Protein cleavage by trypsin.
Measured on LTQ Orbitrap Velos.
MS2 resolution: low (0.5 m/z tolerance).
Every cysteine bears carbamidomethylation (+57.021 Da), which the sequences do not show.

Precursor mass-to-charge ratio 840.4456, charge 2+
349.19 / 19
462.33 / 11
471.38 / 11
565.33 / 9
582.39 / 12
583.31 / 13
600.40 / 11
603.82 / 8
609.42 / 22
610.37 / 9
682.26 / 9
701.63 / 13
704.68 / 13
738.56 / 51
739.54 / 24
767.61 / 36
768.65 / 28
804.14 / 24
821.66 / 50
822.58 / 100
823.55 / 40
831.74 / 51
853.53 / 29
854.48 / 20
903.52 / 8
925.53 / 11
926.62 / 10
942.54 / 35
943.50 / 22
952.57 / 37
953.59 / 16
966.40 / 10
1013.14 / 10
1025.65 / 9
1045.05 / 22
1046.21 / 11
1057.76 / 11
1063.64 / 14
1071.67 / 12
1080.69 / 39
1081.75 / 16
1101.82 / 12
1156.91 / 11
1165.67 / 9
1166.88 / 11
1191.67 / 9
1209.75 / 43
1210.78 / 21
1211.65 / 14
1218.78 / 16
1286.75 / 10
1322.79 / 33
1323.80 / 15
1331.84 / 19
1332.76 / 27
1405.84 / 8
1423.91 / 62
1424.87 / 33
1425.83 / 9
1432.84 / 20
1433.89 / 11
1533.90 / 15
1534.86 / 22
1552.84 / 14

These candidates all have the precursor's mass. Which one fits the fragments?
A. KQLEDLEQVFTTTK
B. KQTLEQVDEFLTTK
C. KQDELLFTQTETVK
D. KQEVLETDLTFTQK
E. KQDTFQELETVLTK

B, namely KQTLEQVDEFLTTK. The matched b and y ions number 7 for A, 19 for B, 4 for C, 6 for D and 5 for E.

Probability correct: 0.99
Identified fragments:
- 1423.91: y12
- 831.74: p-H2O²⁺
- 738.56: y6
- 1209.75: y10
- 1080.69: y9
- 952.57: y8
- 767.61: b13²⁺ or y13-H2O²⁺
- 942.54: b8
- 1322.79: y11
- 1424.87: y12 isotope
- 853.53: y7
- 739.54: y6 isotope
- 943.50: b8 isotope
- 609.42: y5
- 1534.86: y13-NH3
- 1210.78: y10 isotope
- 1432.84: b12
- 854.48: y7 isotope
- 1331.84: b11
- 349.19: y3
- 1081.75: y9 isotope
- 953.59: y8 isotope
- 1218.78: b10
- 1323.80: y11 isotope
- 1533.90: b13
- 1063.64: y9-NH3
- 583.31: b5-NH3
- 582.39: b5-H2O
- 1071.67: b9
- 1433.89: b12 isotope
- 925.53: b8-NH3
- 600.40: b5
- 471.38: b4
- 462.33: y4
- 1191.67: y10-H2O
- 610.37: y5 isotope
- 1405.84: y12-H2O